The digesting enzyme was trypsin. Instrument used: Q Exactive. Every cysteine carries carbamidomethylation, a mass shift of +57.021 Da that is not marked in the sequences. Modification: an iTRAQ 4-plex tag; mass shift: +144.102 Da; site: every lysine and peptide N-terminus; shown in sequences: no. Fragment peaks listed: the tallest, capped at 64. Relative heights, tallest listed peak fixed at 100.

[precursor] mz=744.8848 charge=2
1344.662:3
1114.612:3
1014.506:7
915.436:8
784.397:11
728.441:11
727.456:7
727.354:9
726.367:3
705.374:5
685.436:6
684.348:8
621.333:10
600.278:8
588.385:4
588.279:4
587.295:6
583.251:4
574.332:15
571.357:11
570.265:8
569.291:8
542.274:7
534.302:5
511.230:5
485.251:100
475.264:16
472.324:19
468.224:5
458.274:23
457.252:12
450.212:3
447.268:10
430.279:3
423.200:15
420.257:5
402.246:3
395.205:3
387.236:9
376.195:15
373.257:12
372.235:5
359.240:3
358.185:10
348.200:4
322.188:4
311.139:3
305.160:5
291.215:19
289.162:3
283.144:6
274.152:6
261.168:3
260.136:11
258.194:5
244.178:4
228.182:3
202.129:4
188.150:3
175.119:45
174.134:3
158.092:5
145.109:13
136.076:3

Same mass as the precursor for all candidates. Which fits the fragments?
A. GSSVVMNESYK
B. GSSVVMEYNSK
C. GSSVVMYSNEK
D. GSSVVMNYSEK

C fits best. Matched b and y ion counts: 10 for A, 10 for B, 13 for C and 11 for D.

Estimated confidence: 99%
Peaks accounted for: 291.215 [y1]; 475.264 [b4]; 574.332 [b5]; 376.195 [b3]; 145.109 [intact tag]; 457.252 [b4-H2O]; 784.397 [y5]; 621.333 [y4]; 447.268 [a4]; 358.185 [b3-H2O]; 915.436 [y6]; 1014.506 [y7]; 534.302 [y3]; 420.257 [y2]; 705.374 [b6]; 348.200 [a3]; 202.129 [b1]; 402.246 [y2-H2O]; 136.076 [imm(Y)]; 289.162 [b2]; 261.168 [a2]; 174.134 [a1]